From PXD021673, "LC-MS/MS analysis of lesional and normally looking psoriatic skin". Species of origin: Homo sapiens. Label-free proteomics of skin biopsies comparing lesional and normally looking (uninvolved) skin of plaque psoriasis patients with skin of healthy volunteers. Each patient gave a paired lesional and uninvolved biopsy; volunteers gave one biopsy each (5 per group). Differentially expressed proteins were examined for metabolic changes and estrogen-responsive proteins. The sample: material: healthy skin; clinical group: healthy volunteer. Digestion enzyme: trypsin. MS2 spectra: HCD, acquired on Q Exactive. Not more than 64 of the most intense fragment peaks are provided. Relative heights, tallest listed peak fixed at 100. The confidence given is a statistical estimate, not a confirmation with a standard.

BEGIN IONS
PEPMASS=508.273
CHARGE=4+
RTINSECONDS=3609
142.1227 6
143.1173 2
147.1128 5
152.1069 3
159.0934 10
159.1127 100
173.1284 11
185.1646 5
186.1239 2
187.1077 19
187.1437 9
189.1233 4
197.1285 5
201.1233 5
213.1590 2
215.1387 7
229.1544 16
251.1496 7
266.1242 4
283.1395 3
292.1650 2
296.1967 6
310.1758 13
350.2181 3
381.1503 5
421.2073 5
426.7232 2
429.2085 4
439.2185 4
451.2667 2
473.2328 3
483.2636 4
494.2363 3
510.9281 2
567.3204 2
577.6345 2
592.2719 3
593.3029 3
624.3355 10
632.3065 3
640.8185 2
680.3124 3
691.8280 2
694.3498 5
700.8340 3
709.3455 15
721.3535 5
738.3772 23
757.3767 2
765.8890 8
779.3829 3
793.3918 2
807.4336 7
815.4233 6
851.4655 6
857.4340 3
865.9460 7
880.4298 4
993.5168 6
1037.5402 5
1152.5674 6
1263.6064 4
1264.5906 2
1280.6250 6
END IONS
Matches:
- SVLTVLHQDWLNGKEYK: 99%
PTMs: none | Elemental formula: C93H144N24O27 | Explained intensity: 80% | Bonds covered: 14 of 16 | Neutral mass: 2029.063 Da | Specificity: one end was not made by the enzyme
Peak annotations: 147.1128 -> y1; 159.0934 -> Imm-W; 159.1127 -> a2; 173.1284 -> internal TV-CO; 185.1646 -> internal VL-CO; 186.1239 -> internal GK; 187.1077 -> b2; 187.1437 -> internal LT-CO; 197.1285 -> internal LT-H2O; 201.1233 -> internal TV; 213.1590 -> internal VL; 215.1387 -> internal LT; 251.1496 -> internal LH; 266.1242 -> internal HQ; 292.1650 -> y2-H2O; 310.1758 -> y2; 350.2181 -> internal VLH; 381.1503 -> internal HQD; 421.2073 -> y3-H2O; 429.2085 -> internal NGKE; 439.2185 -> y3; 451.2667 -> internal TVLH; 473.2328 -> y11³⁺; 494.2363 -> internal LHQD; 510.9281 -> y12³⁺; 577.6345 -> y14³⁺; 624.3355 -> y5; 632.3065 -> y10-NH3²⁺; 640.8185 -> y10²⁺; 700.8340 -> y11-NH3²⁺; 709.3455 -> y11²⁺; 721.3535 -> y6-NH3; 738.3772 -> y6; 757.3767 -> y12-NH3²⁺; 765.8890 -> y12²⁺; 815.4233 -> y13²⁺; 851.4655 -> y7; 857.4340 -> y14-NH3²⁺; 865.9460 -> y14²⁺; 1037.5402 -> y8; 1152.5674 -> y9; 1263.6064 -> y10-NH3; 1280.6250 -> y10